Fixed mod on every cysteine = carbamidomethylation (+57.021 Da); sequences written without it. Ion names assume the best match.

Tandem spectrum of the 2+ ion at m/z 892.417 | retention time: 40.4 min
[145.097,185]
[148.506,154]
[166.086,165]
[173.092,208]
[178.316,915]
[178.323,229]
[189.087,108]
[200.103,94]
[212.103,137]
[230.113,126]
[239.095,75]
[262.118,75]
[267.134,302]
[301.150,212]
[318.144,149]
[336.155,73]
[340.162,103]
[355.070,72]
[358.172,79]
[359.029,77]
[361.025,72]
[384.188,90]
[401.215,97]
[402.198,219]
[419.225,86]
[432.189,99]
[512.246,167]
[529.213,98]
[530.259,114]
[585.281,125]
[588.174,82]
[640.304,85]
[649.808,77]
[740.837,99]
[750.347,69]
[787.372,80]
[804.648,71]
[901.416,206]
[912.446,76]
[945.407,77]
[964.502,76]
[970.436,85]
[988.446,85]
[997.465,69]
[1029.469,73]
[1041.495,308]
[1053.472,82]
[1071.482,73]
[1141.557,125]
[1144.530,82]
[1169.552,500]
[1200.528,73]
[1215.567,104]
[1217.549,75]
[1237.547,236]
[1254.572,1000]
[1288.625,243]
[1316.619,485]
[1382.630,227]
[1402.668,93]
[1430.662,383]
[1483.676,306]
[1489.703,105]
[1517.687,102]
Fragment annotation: y1 +F (166.086), y2 +T (267.134), y10 (1254.572), y11 +Q (1382.630), y12 +T (1483.676), b2 +TA (173.092), b3 +Q (301.150), b4 +T (402.198), b5 +Q (530.259), b8 +PRE (912.446), b9 +E (1041.495), b10 +Q (1169.552), b10^2 (585.281), b11 +F (1316.619), b12 +N (1430.662), b13 +S (1517.687), y3-H2O (336.155), y10-NH3 (1237.547), b4-H2O (384.188), b5-H2O (512.246), b11-H2O^2 (649.808), b13-H2O^2 (750.347), a2 (145.097), a10 (1141.557), a11 (1288.625), a12 (1402.668), a13 (1489.703), internal ST (189.087), internal AQ (200.103), internal QT-H2O (212.103), internal QT (230.113), internal FN (262.118), internal QTQ-H2O (340.162), internal QTQ (358.172), internal PREEQ (640.304), internal PREEQF (787.372)
Proposed peptide: TAQTQPREEQFNSTF, confident, 99%
Elemental formula: C76H114N22O28
Calculated monoisotopic mass: 1782.8173 Da
Matched intensity: 67%
Cleavages seen: 11 of 14
Precursor neutral mass: 1782.819 Da
Order not shown by the fragments: T1-A2, P6-E8

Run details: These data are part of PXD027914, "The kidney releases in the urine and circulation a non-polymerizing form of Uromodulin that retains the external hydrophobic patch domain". This sample is of Homo sapiens origin. The sample: method: Orbitrap Fusion Lumos, chymotrypsin digest, EThcD. Cleavage enzyme: chymotrypsin. Fragmentation was carried out by HCD.